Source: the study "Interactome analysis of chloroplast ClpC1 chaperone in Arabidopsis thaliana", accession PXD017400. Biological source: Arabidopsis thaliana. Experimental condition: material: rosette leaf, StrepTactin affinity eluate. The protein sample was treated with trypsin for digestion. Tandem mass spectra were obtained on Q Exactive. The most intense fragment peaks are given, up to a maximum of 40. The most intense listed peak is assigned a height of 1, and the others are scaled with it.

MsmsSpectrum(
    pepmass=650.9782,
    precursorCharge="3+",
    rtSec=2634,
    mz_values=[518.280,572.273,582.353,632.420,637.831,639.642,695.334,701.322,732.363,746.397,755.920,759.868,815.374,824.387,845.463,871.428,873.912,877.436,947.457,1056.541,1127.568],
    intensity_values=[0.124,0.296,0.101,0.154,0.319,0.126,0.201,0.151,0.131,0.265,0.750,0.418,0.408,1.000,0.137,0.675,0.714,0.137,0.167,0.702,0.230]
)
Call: GFVEEDFAK[Carbamidomethyl]VAEYFDK
Confidence in the match: 90%
Mods: carbamidomethylation on K9
Elemental formula: C91H127N19O29
Precursor mass error: +4.1 ppm
Explained intensity: 73%
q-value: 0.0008
Measured neutral mass: 1949.913 Da
Stretches of unproven order: V10-A11, Y13-K16
Ions assigned: y4 (572.273), y10++ (637.831), y11++ (695.334), y5 (701.322), y12++ (759.868), y13-H2O++ (815.374), y13++ (824.387), y7 (871.428), y14++ (873.912), y15++ (947.457), y8 (1056.541), y9 (1127.568)